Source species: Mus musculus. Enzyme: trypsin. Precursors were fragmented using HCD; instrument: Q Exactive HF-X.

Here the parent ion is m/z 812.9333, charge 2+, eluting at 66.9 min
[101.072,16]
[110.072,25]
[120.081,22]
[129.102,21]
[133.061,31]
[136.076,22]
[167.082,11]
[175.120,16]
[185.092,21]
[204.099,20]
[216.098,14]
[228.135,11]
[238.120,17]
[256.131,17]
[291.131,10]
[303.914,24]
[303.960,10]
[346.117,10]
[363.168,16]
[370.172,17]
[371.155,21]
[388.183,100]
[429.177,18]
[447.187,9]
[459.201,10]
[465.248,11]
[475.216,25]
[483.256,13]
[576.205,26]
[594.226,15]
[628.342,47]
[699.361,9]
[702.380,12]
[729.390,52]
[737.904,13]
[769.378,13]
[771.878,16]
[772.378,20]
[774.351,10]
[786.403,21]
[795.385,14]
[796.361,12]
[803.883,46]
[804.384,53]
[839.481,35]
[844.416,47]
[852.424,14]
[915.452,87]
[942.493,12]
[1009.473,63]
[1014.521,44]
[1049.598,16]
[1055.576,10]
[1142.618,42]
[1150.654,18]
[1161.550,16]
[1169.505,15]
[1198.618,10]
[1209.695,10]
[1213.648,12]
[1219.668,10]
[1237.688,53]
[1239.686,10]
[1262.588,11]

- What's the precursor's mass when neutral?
  1623.852 Da [(m/z − 1.00728) × 2].

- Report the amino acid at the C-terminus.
  Asparagine, written N.

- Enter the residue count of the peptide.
  17 residues.

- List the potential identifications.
  LGGPSASLRPLTSPSAN
Estimated confidence: 0.99

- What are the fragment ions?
  133.06 is y1+, 204.10 is y2+, 228.14 is b3+, 238.12 is internal-PSA-H2O, 256.13 is internal-PSA, 291.13 is y3+, 370.17 is y4-H2O+, 371.16 is y4-NH3+, 388.18 is y4+, 465.25 is b6-H2O+, 475.22 is y5+, 483.26 is b6+, 699.36 is y14++, 702.38 is b15-H2O++, 737.90 is b16-H2O++, 769.38 is y8-NH3+, 786.40 is y8+, 839.48 is b9+, 942.49 is y9+, 1049.60 is b11+, 1055.58 is y10+, 1142.62 is y11+, 1150.65 is b12+, 1209.70 is a13+, 1213.65 is y12+, 1219.67 is b13-H2O+, 1237.69 is b13+

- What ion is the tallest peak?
  m/z 388.183: y4+, the last 4 residues (PSAN), charge 1+.

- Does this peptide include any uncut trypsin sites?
  Missed sites: 0.

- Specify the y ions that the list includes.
  y1, y2, y3, y4, y5, y8, y9, y10, y11, y12 and y14.

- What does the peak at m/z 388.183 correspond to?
  m/z 388.183 represents y4+, namely the last 4 residues (PSAN), charge 1+.